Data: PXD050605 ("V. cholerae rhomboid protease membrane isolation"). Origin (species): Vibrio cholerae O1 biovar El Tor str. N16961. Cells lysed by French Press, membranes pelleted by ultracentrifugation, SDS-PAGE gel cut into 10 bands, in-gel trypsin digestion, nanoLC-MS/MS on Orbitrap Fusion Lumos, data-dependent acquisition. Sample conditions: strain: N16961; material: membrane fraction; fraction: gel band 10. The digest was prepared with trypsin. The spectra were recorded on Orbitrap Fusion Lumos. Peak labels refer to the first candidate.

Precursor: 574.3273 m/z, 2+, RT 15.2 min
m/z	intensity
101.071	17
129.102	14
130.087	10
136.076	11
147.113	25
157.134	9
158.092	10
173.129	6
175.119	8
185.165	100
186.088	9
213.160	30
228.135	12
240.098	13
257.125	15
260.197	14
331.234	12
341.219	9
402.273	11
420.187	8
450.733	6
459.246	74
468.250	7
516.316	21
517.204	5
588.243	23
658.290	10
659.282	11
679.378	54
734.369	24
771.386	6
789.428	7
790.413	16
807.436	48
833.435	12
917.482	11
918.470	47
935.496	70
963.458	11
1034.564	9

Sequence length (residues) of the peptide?
Residue count: 10.

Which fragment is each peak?
y1: 147.11
y2: 260.20
y3: 331.23
y4: 402.27
y5: 516.32
y6: 679.38
y7: 807.44
y8: 935.50
y8^2: 468.25
y9: 1034.56
b2: 213.16
b3: 341.22
y1-H2O: 129.10
y1-NH3: 130.09
y7-NH3: 790.41
y8-NH3: 918.47
a2: 185.17
internal NA-CO: 158.09
internal NA: 186.09
internal VQ: 228.14
internal QQ: 257.13
internal QQY: 420.19
imm. Q: 101.07
imm. Y: 136.08

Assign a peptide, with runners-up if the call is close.
LVQQYNAAIK (prob. 0.99)

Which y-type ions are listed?
y1, y2, y3, y4, y5, y6, y7, y8 and y9.

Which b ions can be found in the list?
b2 and b3.

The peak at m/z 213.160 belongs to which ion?
It is b2 at m/z 213.160: the first 2 residues (LV), charge 1+.